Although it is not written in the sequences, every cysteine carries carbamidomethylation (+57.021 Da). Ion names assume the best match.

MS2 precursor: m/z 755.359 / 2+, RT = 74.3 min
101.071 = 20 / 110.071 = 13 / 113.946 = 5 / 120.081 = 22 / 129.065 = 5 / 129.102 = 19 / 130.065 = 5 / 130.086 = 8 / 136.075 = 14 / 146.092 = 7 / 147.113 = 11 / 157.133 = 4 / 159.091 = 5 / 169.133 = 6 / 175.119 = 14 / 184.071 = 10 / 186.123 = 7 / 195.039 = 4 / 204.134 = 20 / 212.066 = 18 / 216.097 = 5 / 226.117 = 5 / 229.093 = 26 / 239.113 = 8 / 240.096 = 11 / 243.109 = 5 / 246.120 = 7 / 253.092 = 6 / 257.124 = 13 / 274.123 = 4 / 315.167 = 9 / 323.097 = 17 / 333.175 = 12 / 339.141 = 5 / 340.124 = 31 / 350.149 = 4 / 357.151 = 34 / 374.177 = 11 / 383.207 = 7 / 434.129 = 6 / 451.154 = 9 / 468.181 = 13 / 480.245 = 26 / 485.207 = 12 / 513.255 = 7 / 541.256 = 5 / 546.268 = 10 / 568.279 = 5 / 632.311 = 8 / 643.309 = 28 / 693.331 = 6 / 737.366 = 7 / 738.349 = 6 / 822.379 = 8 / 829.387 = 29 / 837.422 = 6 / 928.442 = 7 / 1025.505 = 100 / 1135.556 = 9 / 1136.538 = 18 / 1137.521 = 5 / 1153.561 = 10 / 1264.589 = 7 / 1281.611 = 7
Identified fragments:
- 147.113: y1 +K
- 204.134: y2 +G
- 333.175: y3 +E
- 480.245: y4 +F
- 643.309: y5 +Y
- 829.387: y6 +W
- 928.442: y7 +V
- 1025.505: y8 +P
- 513.255: y8²⁺
- 1153.561: y9 +Q
- 1281.611: y10 +Q
- 229.093: b2 +NN
- 357.151: b3 +Q
- 485.207: b4 +Q
- 129.102: y1-H2O
- 130.086: y1-NH3
- 186.123: y2-H2O
- 315.167: y3-H2O
- 1135.556: y9-H2O
- 1136.538: y9-NH3
- 568.279: y9-H2O²⁺
- 1264.589: y10-NH3
- 632.311: y10-H2O²⁺
- 212.066: b2-NH3
- 339.141: b3-H2O
- 340.124: b3-NH3
- 468.181: b4-NH3
- 226.117: QP internal
- 243.109: NQ internal
- 257.124: QQ internal
- 350.149: WY internal
- 383.207: PVW internal
- 546.268: PVWY internal
- 822.379: PVWYFE internal
- 101.071: imm(Q)
- 120.081: imm(F)
- 136.075: imm(Y)
- 159.091: imm(W)
Putative peptide: NNQQPVWYFEGK [99%]
Molecular formula: C70H96N18O20
Matched intensity: 76%
Organism: Marchantia polymorpha
Precursor neutral mass: 1508.703 Da
Residues the ladder does not order: none

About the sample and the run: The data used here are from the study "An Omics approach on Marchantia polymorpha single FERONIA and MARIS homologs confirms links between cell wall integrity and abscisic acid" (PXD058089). Source species: Marchantia polymorpha. Conditions of this sample: run type: fraction series; material: thallus with rhizoids; pooled conditions: Tak-1, Tak-2, Mpfer-1, Mpmri-1; extract: strong cation exchange fractionation; fraction: SCX fraction 8. The protease here was trypsin. Instrument used: Q Exactive Plus. Fragmentation used: HCD.